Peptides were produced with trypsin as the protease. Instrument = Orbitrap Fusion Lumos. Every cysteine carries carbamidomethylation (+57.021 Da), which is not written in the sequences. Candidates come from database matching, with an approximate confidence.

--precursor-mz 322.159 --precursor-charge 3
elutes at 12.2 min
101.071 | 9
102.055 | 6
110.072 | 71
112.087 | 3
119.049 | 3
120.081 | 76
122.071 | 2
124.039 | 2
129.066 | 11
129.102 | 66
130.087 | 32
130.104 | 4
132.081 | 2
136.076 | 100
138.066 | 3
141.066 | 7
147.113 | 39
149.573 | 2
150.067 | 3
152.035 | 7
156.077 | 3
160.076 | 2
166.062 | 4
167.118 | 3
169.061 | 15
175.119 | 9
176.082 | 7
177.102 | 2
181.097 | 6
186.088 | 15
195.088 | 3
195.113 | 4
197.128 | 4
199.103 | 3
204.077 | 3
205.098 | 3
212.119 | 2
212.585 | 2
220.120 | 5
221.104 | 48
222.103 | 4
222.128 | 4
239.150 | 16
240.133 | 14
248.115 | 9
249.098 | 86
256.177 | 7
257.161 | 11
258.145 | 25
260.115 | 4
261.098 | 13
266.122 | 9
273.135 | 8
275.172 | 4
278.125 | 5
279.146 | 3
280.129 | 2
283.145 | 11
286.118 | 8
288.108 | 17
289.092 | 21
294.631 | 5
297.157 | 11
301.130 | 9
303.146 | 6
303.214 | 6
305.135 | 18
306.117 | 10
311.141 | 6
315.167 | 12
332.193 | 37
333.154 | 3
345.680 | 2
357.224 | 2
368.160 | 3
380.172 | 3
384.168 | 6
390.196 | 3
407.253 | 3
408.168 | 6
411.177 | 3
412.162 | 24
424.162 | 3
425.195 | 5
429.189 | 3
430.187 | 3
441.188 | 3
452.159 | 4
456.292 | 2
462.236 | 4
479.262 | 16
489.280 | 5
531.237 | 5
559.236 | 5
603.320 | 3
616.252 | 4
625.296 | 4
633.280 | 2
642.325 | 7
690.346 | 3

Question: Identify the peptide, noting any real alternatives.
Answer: GQHYFGQK
Confidence in the match: firm, 99%

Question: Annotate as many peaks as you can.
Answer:
m/z 101.07: imm(Q)
m/z 110.07: imm(H)
m/z 120.08: imm(F)
m/z 129.10: y1-H2O
m/z 130.09: y1-NH3
m/z 130.10: y1-H2O+i
m/z 136.08: imm(Y)
m/z 147.11: y1
m/z 169.06: b2-NH3
m/z 177.10: int(FG-CO)
m/z 186.09: b2
m/z 205.10: int(FG)
m/z 240.13: y4(2+)
m/z 257.16: y2-H2O
m/z 258.15: y2-NH3
m/z 273.14: int(HY-CO)
m/z 275.17: y2
m/z 283.15: int(YF-CO)
m/z 301.13: int(HY)
m/z 305.14: b3-H2O
m/z 306.12: b3-NH3
m/z 311.14: int(YF)
m/z 315.17: y3-NH3
m/z 332.19: y3
m/z 333.15: int(FGQ)
m/z 368.16: int(YFG)
m/z 390.20: y6(2+)
m/z 429.19: int(QHY)
m/z 462.24: y4-NH3
m/z 479.26: y4
m/z 616.25: b5-NH3
m/z 625.30: y5-NH3
m/z 633.28: b5
m/z 642.33: y5

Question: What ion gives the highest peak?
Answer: m/z: 136.076 | Ion: imm(Y) | Description: the immonium ion of tyrosine

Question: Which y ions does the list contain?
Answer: y1, y2, y3, y4, y5 and y6.

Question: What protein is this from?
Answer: Semenogelin-2 (SEMG2, Q02383), residues 45 to 52.